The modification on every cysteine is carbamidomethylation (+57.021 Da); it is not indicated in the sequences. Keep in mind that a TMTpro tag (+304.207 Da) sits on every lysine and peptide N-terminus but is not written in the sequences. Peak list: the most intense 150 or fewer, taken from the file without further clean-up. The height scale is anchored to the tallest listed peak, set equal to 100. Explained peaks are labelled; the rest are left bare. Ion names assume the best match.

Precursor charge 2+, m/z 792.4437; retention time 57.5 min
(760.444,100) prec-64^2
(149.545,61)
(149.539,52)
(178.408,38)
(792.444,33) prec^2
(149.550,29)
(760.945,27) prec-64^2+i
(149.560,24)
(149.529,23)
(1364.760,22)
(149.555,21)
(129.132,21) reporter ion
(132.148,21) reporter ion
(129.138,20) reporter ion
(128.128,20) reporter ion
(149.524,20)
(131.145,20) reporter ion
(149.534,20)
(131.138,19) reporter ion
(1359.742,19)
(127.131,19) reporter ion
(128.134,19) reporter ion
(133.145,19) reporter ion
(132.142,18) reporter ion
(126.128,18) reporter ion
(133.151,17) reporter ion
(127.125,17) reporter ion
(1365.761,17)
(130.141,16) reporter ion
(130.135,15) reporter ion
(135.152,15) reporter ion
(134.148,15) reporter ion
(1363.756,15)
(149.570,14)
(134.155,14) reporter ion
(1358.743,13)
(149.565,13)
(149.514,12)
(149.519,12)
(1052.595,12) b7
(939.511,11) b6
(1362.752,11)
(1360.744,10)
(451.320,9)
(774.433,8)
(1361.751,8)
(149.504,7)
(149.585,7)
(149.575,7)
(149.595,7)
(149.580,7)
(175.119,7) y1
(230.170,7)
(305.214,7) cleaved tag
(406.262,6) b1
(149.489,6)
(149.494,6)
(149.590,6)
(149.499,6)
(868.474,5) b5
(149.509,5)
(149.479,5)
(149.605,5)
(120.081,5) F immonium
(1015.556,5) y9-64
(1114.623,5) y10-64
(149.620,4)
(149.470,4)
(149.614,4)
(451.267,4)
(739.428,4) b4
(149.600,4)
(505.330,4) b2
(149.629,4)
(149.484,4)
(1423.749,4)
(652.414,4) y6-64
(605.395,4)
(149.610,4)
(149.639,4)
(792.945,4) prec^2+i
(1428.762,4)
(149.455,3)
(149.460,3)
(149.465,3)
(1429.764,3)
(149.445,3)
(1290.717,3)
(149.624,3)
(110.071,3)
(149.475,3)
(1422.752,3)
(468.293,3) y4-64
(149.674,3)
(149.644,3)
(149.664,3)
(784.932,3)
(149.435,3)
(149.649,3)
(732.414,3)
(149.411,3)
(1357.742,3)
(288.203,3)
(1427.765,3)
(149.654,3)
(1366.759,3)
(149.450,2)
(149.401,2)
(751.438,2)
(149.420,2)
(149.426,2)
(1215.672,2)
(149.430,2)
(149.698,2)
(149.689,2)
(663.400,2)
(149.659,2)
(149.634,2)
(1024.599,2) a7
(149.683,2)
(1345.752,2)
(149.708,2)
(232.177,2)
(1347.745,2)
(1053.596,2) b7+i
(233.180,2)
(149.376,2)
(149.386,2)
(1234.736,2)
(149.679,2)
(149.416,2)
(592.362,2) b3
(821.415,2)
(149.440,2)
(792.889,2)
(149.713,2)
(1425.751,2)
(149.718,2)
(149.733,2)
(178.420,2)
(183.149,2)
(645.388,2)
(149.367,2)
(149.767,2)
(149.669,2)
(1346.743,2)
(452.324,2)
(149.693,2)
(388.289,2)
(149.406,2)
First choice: TVSFEALPIM(+15.99)R
Probability: 0.90
PTMs: oxidation on M10 | Precursor mass error: +0.9 ppm | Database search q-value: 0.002 | Taxon: Homo sapiens | Residues the ladder does not order: P8-M10

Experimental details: Organism(s): Homo sapiens. Sample details: strain: HCT116; material: cell lysate; extract: soluble fraction after 48-58 °C heat gradient; multiplexed treatments: water control, O-acetyl-ADP-ribose, ADP-ribose, nicotinamide, NAD, AMP (1 mM each). Enzyme used for proteolysis: trypsin. MS instrument: Orbitrap Fusion Lumos | fragmentation: HCD.